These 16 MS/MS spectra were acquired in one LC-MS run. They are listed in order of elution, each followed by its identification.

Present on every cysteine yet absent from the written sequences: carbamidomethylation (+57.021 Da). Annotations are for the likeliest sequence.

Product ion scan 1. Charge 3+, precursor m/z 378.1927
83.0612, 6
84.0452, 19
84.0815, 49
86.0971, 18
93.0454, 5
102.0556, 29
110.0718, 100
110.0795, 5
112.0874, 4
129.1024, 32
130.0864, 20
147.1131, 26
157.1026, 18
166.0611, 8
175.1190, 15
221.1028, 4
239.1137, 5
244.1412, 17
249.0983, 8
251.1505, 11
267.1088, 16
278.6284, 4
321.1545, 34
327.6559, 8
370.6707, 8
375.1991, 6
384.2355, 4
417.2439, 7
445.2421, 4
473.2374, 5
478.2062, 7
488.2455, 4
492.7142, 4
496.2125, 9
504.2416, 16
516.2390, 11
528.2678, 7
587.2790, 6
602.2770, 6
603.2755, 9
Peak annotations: [(147.1131, "y1 +K"), (417.2439, "y4 +AAQ"), (516.2390, "b4"), (587.2790, "b5 +A"), (129.1024, "y1-H2O"), (130.0864, "y1-NH3"), (528.2678, "y5-H2O"), (488.2455, "a4"), (84.0452, "immonium E-H2O"), (84.0815, "immonium K-NH3"), (102.0556, "immonium E"), (112.0874, "immonium R-NH3")]
Best hit: TREEAEAAQK [strong, 90%]

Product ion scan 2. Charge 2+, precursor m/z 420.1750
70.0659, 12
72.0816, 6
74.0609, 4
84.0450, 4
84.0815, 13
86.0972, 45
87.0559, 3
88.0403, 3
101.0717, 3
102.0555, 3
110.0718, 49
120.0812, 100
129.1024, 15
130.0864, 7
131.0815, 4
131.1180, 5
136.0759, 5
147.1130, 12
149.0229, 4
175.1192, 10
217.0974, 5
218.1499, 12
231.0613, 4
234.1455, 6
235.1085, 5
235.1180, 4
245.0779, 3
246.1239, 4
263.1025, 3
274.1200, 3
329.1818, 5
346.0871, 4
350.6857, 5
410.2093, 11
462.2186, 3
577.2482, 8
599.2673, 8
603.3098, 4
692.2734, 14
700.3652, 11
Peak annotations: [(147.1130, "y1 +K"), (218.1499, "y2 +A"), (462.2186, "y4 +DE"), (577.2482, "y5 +D"), (692.2734, "y6 +D"), (263.1025, "b2 +FD"), (129.1024, "y1-H2O"), (130.0864, "y1-NH3"), (329.1818, "y3-H2O"), (235.1085, "a2"), (346.0871, "int(DDD)"), (84.0450, "immonium E-H2O"), (84.0815, "immonium K-NH3"), (88.0403, "immonium D"), (102.0555, "immonium E"), (120.0812, "immonium F")]
Best hit: FDDDEAK [very strong, 99%]

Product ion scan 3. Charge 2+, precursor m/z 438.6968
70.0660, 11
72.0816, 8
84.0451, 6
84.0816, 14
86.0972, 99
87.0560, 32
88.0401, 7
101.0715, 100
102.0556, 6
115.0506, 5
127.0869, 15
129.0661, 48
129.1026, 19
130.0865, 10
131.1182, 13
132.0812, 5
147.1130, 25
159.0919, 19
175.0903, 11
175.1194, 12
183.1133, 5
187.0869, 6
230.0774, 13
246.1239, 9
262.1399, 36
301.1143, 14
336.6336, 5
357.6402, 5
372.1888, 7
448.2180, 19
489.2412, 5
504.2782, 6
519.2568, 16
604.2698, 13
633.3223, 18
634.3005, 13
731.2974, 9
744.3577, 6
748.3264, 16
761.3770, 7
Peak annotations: [(147.1130, "y1 +K"), (262.1399, "y2 +D"), (448.2180, "y3 +W"), (519.2568, "y4 +A"), (748.3264, "y6 +ND"), (129.0661, "b2 +GA"), (129.1026, "y1-H2O"), (130.0865, "y1-NH3"), (731.2974, "y6-NH3"), (101.0715, "a2"), (230.0774, "int(ND)"), (301.1143, "int(AND)"), (84.0816, "immonium K-NH3"), (87.0560, "immonium N"), (88.0401, "immonium D"), (159.0919, "immonium W")]
Best hit: GANDAWDK [very strong, 99%]

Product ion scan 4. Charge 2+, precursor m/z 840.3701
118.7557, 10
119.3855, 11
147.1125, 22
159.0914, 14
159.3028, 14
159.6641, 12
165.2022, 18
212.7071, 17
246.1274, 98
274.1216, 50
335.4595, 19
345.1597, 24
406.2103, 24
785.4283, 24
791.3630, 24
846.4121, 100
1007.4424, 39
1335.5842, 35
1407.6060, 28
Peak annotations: [(147.1125, "y1 +K"), (406.2103, "y3 +CV"), (846.4121, "y8"), (1335.5842, "y12"), (274.1216, "b2 +CL"), (345.1597, "b3 +A"), (246.1274, "a2")]
Best hit: CLASNQCPSGAQCVK [strong, 90%]

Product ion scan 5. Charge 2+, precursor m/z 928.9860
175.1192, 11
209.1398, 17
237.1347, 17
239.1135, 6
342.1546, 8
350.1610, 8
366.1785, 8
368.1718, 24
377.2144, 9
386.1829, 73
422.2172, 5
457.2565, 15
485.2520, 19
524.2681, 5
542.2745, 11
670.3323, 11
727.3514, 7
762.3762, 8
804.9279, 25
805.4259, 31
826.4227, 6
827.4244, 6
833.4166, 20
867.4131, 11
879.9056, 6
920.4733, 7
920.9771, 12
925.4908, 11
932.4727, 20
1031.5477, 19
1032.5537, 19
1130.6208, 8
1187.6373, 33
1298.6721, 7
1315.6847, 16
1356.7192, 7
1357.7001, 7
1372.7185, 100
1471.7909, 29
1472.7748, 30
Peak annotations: [(175.1192, "y1 +R"), (377.2144, "y3 +TT"), (762.3762, "y6 +QQE"), (833.4166, "y7 +A"), (932.4727, "y8 +V"), (1031.5477, "y9 +V"), (1130.6208, "y10 +V"), (1187.6373, "y11 +G"), (1372.7185, "y13 +GQ"), (1471.7909, "y14 +V"), (804.9279, "y15++ +H"), (386.1829, "b3 +FTH"), (485.2520, "b4 +V"), (542.2745, "b5 +G"), (670.3323, "b6 +Q"), (727.3514, "b7 +G"), (826.4227, "b8 +V"), (925.4908, "b9 +V"), (1298.6721, "y12-NH3"), (368.1718, "b3-H2O"), (524.2681, "b5-H2O"), (457.2565, "a4"), (920.4733, "precursor-NH3++"), (209.1398, "int(HV-CO)"), (237.1347, "int(HV)"), (239.1135, "int(TH)"), (422.2172, "int(HVGQ)"), (805.4259, "y15++ isotope"), (827.4244, "b8 isotope"), (920.9771, "precursor-NH3++ isotope"), (1032.5537, "y9 isotope")]
Best hit: FTHVGQGVVVAQQETTR [very strong, 99%]

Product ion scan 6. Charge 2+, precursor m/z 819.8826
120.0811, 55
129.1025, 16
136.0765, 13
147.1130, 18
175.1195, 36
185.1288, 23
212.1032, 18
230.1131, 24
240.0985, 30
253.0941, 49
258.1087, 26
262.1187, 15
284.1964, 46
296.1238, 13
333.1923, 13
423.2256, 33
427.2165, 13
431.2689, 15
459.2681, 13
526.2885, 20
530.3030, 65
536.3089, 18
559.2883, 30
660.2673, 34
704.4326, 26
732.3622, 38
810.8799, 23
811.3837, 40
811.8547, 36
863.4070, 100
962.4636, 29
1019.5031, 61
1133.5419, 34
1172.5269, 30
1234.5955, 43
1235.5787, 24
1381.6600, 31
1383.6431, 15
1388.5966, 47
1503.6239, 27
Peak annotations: [(175.1195, "y1 +R"), (459.2681, "y4 +GVQ"), (530.3030, "y5 +A"), (732.3622, "y7 +SD"), (863.4070, "y8 +M"), (962.4636, "y9 +V"), (1019.5031, "y10 +G"), (1133.5419, "y11 +N"), (1234.5955, "y12 +T"), (1381.6600, "y13 +F"), (258.1087, "b2 +QE"), (240.0985, "b2-H2O"), (660.2673, "b6-NH3"), (230.1131, "a2"), (810.8799, "precursor-H2O++"), (120.0811, "immonium F"), (811.3837, "precursor-H2O++ isotope")]
Best hit: QEFTNGVMSDAGVQR [very strong, 99%]

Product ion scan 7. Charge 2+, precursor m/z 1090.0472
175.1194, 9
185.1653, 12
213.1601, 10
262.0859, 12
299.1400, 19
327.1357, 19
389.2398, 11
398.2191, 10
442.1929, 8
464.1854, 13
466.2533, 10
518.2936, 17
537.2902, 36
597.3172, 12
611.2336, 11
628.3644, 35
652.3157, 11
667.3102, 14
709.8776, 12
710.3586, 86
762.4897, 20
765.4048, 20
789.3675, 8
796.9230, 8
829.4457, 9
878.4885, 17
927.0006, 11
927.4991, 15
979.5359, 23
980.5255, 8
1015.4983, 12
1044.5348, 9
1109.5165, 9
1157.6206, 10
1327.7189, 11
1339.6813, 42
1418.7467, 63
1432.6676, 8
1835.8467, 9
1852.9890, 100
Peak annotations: [(389.2398, "y3 +LEK"), (628.3644, "y6 +PAA"), (1015.4983, "y9 +EEE"), (1339.6813, "y12 +PNI"), (213.1601, "b2 +VI"), (597.3172, "b6"), (185.1653, "a2")]
Best hit: VIEGPTDQPNIEEEPAALEK [strong, 90%]

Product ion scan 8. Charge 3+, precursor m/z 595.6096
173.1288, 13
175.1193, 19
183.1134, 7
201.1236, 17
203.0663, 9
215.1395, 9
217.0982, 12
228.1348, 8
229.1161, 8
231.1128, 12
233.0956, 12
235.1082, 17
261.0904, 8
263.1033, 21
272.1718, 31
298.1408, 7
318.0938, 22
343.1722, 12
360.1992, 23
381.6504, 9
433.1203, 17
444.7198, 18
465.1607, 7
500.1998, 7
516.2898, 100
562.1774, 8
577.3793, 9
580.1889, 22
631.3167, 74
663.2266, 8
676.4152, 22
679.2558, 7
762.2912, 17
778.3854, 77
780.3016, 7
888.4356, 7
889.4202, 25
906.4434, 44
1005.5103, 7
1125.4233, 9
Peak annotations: [(175.1193, "y1 +R"), (360.1992, "y3 +NA"), (516.2898, "y5 +GV"), (631.3167, "y6 +D"), (778.3854, "y7 +F"), (906.4434, "y8 +Q"), (1005.5103, "y9 +V"), (263.1033, "b2 +FD"), (465.1607, "b4 +SD"), (580.1889, "b5 +D"), (679.2558, "b6 +V"), (780.3016, "b7 +T"), (343.1722, "y3-NH3"), (888.4356, "y8-H2O"), (889.4202, "y8-NH3"), (444.7198, "y8-H2O++"), (562.1774, "b5-H2O"), (762.2912, "b7-H2O"), (235.1082, "a2"), (173.1288, "int(VT-CO)"), (183.1134, "int(VT-H2O)"), (201.1236, "int(VT)"), (203.0663, "int(DS)"), (228.1348, "int(VQ)"), (318.0938, "int(DSD)"), (433.1203, "int(DSDD)")]
Best hit: FDSDDVTVQFDGVNAR [very strong, 99%]

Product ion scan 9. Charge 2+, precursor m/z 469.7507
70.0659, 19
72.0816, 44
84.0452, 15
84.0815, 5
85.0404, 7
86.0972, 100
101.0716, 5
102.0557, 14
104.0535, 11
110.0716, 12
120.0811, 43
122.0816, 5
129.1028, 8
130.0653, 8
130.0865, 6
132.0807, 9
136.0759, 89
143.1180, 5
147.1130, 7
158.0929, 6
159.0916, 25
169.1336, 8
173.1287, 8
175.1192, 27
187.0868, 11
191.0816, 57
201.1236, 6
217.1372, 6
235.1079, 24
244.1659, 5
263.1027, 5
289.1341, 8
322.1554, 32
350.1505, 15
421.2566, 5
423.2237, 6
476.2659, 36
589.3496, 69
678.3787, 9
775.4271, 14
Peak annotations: [(175.1192, "y1 +R"), (476.2659, "y4 +GLM"), (589.3496, "y5 +L"), (775.4271, "y6 +W"), (350.1505, "b2 +YW"), (158.0929, "y1-NH3"), (289.1341, "y2-NH3"), (322.1554, "a2"), (86.0972, "immonium L/I"), (104.0535, "immonium M"), (136.0759, "immonium Y"), (159.0916, "immonium W")]
Best hit: YWLGLMR [very strong, 99%]

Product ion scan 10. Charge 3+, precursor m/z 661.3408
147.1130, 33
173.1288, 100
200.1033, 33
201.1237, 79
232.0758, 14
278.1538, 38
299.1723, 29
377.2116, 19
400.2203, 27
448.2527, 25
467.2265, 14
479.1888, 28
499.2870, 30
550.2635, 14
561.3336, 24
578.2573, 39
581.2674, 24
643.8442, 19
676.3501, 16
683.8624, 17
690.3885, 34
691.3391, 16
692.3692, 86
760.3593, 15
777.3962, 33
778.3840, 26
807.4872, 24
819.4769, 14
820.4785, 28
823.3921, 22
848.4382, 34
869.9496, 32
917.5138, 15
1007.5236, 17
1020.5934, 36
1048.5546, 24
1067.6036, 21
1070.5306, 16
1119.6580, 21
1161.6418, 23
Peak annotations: [(147.1130, "y1 +K"), (676.3501, "y6"), (777.3962, "y7 +T"), (848.4382, "y8 +A"), (1048.5546, "y10 +SI"), (1161.6418, "y11 +L"), (869.9496, "y16++"), (690.3885, "y13-H2O++"), (479.1888, "int(PEDH)"), (578.2573, "int(PEDHV)"), (691.3391, "int(PEDHVL)")]
Best hit: SGVPEDHVLSIATDLATEK [strong, 90%]

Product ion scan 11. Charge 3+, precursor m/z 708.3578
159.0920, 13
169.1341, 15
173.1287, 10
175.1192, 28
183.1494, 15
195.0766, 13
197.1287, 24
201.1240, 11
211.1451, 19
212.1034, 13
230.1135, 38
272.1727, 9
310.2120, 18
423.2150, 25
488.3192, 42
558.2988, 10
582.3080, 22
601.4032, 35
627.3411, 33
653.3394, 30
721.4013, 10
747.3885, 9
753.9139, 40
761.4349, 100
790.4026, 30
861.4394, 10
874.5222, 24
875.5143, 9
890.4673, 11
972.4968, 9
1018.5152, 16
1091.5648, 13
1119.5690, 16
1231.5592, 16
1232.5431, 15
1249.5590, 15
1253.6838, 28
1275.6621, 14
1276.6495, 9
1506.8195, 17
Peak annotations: [(175.1192, "y1 +R"), (488.3192, "y4 +SIL"), (601.4032, "y5 +L"), (761.4349, "y6 +C"), (874.5222, "y7 +I"), (423.2150, "b3 +VWH"), (747.3885, "b6 +PNI"), (861.4394, "b7 +N"), (1249.5590, "b11"), (558.2988, "y10-H2O++"), (1231.5592, "b11-H2O"), (1232.5431, "b11-NH3"), (173.1287, "int(SI-CO)"), (201.1240, "int(SI)"), (212.1034, "int(PN)"), (159.0920, "immonium W")]
Best hit: VWHPNINEDGSICLSILR [strong, 90%]

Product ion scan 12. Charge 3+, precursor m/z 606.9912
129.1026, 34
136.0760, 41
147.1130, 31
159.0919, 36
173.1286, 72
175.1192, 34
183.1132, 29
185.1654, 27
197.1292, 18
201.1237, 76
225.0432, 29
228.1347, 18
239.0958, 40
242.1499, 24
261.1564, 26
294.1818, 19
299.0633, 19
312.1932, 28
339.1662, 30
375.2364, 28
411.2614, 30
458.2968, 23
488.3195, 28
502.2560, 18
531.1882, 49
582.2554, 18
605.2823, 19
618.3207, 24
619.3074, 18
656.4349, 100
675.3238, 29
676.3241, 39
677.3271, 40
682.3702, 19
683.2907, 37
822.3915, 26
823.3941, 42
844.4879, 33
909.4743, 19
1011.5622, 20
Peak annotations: [(147.1130, "y1 +K"), (173.1286, "y3++ +VV"), (656.4349, "y6 +PLT"), (242.1499, "b2 +QI"), (129.1026, "y1-H2O"), (502.2560, "b4-H2O")]
Best hit: QIMFPTGCDIPLTVVK [strong, 90%]

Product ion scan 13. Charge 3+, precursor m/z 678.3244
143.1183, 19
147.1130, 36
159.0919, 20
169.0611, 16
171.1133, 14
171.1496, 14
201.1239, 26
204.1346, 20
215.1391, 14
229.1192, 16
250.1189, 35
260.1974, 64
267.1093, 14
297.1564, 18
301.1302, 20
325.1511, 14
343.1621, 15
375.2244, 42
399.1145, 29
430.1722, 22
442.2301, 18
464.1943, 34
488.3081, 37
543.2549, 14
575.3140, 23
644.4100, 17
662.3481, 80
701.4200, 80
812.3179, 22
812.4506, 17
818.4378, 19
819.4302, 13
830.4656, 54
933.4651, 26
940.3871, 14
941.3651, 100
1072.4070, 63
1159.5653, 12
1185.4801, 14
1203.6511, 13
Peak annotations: [(147.1130, "y1 +K"), (204.1346, "y2 +G"), (575.3140, "y7"), (662.3481, "y8 +S"), (818.4378, "y10 +GV"), (933.4651, "y11 +D"), (464.1943, "b3 +NYW"), (250.1189, "a2"), (159.0919, "immonium W")]
Best hit: NYWMSTGFLDGVSSGGGIGK [strong, 90%]
Probably co-isolated: EGNDLYHEMIEGGVIDLK, 3+, precursor 677.99. Ions: y2 260.1974, y3 375.2244, y4 488.3081, y7 701.4200, y8 830.4656

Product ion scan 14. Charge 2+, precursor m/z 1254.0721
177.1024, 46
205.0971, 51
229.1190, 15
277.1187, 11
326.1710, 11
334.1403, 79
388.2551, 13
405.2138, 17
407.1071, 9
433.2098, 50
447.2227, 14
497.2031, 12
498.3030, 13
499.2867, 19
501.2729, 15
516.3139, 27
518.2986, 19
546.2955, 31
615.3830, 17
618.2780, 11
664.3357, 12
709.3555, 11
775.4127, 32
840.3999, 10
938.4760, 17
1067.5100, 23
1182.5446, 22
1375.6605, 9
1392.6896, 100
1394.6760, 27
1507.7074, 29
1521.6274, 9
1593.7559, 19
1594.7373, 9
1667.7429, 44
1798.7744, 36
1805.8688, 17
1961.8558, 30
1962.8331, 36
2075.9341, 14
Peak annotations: [(388.2551, "y3 +QLK"), (516.3139, "y4 +Q"), (615.3830, "y5 +V"), (775.4127, "y6 +C"), (938.4760, "y7 +Y"), (1067.5100, "y8 +E"), (1182.5446, "y9 +D"), (1392.6896, "y11 +PI"), (1507.7074, "y12 +D"), (1667.7429, "y13 +C"), (1798.7744, "y14 +M"), (1961.8558, "y15 +Y"), (205.0971, "b2 +GF"), (334.1403, "b3 +E"), (433.2098, "b4 +V"), (546.2955, "b5 +L"), (709.3555, "b6 +Y"), (840.3999, "b7 +M"), (498.3030, "y4-H2O"), (499.2867, "y4-NH3"), (1375.6605, "y11-NH3"), (177.1024, "a2"), (405.2138, "a4"), (518.2986, "a5"), (229.1190, "int(EV)"), (277.1187, "int(FE)"), (326.1710, "int(DPI)"), (407.1071, "int(MCD)"), (618.2780, "int(PIDEY)")]
Best hit: GFEVLYMCDPIDEYCVQQLK [very strong, 99%]

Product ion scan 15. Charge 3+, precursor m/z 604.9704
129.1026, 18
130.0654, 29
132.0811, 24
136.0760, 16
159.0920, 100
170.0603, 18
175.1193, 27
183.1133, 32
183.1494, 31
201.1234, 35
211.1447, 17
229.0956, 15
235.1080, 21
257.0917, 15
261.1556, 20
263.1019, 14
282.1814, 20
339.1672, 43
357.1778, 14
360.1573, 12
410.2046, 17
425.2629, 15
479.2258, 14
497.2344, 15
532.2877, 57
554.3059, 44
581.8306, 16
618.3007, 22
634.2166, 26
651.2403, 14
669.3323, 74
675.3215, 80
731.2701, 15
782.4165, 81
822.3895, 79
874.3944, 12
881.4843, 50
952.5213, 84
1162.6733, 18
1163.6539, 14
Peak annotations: [(175.1193, "y1 +R"), (425.2629, "y3 +IH"), (554.3059, "y4 +E"), (669.3323, "y5 +D"), (782.4165, "y6 +I"), (881.4843, "y7 +V"), (952.5213, "y8 +A"), (581.8306, "y10++ +PI"), (651.2403, "b5"), (183.1494, "int(PI-CO)"), (211.1447, "int(PI)"), (235.1080, "int(DF-CO)"), (263.1019, "int(DF)"), (282.1814, "int(PIA)"), (360.1573, "int(FDP)"), (159.0920, "immonium W")]
Best hit: WSDFDPIAVIDEIHR [very strong, 99%]
Probably co-isolated: EVQASFETVFGGNWNK, 3+, precursor 604.96. Ions: y2 261.1556, b3 357.1778, y5 618.3007, y6 675.3215, y7 822.3895

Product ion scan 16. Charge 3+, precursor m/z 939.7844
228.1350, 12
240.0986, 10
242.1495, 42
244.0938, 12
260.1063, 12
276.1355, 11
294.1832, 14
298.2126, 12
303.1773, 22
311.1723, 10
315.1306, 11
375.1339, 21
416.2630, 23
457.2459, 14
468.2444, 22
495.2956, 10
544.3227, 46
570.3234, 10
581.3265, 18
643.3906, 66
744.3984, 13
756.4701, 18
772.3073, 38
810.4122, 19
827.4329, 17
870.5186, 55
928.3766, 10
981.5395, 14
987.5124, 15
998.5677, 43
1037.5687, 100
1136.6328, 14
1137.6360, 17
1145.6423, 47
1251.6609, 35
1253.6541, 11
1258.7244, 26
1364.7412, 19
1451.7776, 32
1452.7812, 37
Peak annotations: [(303.1773, "y2 +QR"), (416.2630, "y3 +L"), (544.3227, "y4 +Q"), (643.3906, "y5 +V"), (756.4701, "y6 +I"), (870.5186, "y7 +N"), (998.5677, "y8 +Q"), (1145.6423, "y9 +F"), (1258.7244, "y10 +L"), (260.1063, "b2 +MQ"), (375.1339, "b3 +D"), (772.3073, "b6 +PNW"), (981.5395, "y8-NH3"), (228.1350, "int(NI)"), (242.1495, "int(QL)"), (244.0938, "int(QD)"), (276.1355, "int(FQ)"), (315.1306, "int(QAD)")]
Best hit: MQDPNWSEQADEQLFQNIVQLQR [very strong, 99%]
Probably co-isolated: ALLQSLDVPIEQLYFK, 2+, precursor 939.03. Ions: y2 294.1832, b3 298.2126, y3 457.2459, y6 827.4329, y8 1037.5687, y9 1136.6328, y10 1251.6609, y11 1364.7412, y12 1451.7776

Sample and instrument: For digestion, trypsin was used. Fragmentation: HCD.